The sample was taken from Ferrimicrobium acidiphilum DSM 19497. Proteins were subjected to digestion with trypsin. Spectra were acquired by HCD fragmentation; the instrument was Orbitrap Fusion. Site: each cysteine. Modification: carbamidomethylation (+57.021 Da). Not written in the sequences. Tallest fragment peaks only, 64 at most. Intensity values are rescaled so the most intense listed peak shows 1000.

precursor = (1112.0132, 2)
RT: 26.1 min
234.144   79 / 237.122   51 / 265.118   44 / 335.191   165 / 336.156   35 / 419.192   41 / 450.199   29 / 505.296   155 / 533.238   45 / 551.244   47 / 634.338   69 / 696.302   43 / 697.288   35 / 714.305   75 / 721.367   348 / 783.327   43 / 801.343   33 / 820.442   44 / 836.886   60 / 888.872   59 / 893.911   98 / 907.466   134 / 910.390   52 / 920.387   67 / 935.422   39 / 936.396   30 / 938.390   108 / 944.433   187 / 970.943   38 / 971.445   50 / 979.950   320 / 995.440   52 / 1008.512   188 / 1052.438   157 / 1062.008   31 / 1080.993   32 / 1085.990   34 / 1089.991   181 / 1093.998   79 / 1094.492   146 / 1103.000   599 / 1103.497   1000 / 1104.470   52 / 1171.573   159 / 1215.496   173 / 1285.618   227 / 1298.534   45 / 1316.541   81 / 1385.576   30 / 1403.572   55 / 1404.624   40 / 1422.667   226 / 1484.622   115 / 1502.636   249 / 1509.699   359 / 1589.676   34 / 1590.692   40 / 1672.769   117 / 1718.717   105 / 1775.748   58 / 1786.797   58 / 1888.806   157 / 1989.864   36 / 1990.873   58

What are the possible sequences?
TYATNYSHNYTSVSEGLTSK
Reliability: near certain

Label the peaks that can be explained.
234.14 (y2), 237.12 (a2), 265.12 (b2), 335.19 (y3), 336.16 (b3), 419.19 (b4-18), 505.30 (y5), 533.24 (b5-18), 551.24 (b5), 634.34 (y6), 696.30 (b6-18), 697.29 (b6-17), 714.31 (b6), 721.37 (y7), 783.33 (b7-18), 801.34 (b7), 820.44 (y8), 836.89 (y15(2+)), 893.91 (y16(2+)), 907.47 (y9), 920.39 (b8-18), 935.42 (y17-18(2+)), 936.40 (b17-17(2+)), 938.39 (b8), 944.43 (y17(2+)), 970.94 (y18-18(2+)), 971.45 (y18-17(2+)), 979.95 (y18(2+)), 995.44 (b18(2+)), 1008.51 (y10), 1052.44 (b9), 1103.00 (precursor-18(2+)), 1103.50 (precursor-17(2+)), 1171.57 (y11), 1215.50 (b10), 1285.62 (y12), 1298.53 (b11-18), 1316.54 (b11), 1385.58 (b12-18), 1403.57 (b12), 1422.67 (y13), 1484.62 (b13-18), 1502.64 (b13), 1509.70 (y14), 1589.68 (b14), 1590.69 (b14+i), 1672.77 (y15), 1718.72 (b15), 1775.75 (b16), 1786.80 (y16), 1888.81 (b17), 1989.86 (b18), 1990.87 (b18+i)

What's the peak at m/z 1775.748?
mz=1775.748; ion=b16; description=the first 16 residues (TYATNYSHNYTSVSEG), charge 1+

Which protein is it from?
Leucine-specific-binding protein (livK, A0A0D8FQH3), residues 296 to 315.

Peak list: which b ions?
b2, b3, b5, b6, b7, b8, b9, b10, b11, b12, b13, b14, b15, b16, b17 and b18.